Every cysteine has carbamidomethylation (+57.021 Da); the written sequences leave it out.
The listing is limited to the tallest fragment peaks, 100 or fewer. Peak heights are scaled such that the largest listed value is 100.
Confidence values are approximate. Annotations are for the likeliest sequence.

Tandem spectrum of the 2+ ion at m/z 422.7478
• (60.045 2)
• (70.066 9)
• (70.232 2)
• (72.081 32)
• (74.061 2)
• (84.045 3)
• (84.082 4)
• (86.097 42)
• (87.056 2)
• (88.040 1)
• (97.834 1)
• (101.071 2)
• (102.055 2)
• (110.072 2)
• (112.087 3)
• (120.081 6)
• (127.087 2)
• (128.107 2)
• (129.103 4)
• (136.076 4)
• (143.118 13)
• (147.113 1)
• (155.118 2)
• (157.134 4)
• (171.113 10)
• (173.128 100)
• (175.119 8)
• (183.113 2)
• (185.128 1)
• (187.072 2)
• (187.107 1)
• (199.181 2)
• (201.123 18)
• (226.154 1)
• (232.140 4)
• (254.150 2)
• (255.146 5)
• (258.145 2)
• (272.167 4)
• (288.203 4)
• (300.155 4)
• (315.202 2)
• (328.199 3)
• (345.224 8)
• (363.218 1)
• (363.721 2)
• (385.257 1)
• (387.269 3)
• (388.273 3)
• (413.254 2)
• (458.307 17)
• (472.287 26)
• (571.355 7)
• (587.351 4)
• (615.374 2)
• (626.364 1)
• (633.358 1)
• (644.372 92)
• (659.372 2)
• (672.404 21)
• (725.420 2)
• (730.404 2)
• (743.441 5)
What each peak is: y_1 175.119, y_2 232.140, y_3 345.224, y_4 458.307, y_5 587.351, y_6 644.372, b_2 201.123, b_3 258.145, y_3-NH3 328.199, y_6-H2O 626.364, b_2-H2O 183.113, a_1 60.045, a_2 173.128, int(LG-CO) 143.118, int(LG) 171.113, int(GE) 187.072, int(LGE) 300.155, imm. E-H2O 84.045, imm. L/I 86.097, imm. E 102.055, imm. R-NH3 112.087
Assignment: SLGELIGR [very strong, 99%]
Modifications: none
Elemental formula: C36H65N11O12
Monoisotopic mass: 843.4814 Da
Backbone bonds with an ion: 6 of 7
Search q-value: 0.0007
Order not fixed by the main ion series: S1-L2

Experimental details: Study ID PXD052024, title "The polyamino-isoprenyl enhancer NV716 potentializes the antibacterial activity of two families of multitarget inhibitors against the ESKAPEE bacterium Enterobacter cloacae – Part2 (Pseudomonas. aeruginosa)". The origin of the sample is Pseudomonas aeruginosa BWHPSA046. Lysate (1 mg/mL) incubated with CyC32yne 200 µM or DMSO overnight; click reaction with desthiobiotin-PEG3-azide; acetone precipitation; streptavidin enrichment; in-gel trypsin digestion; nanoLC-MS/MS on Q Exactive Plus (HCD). Conditions of this sample: strain: PAO1; material: total cell lysate; extract: streptavidin enrichment of desthiobiotin-clicked proteins. Proteolysis was carried out with trypsin. Mass spectrometer used: Q Exactive Plus. Where isotope peaks gave a fragment's charge, it was converted to its singly charged m/z.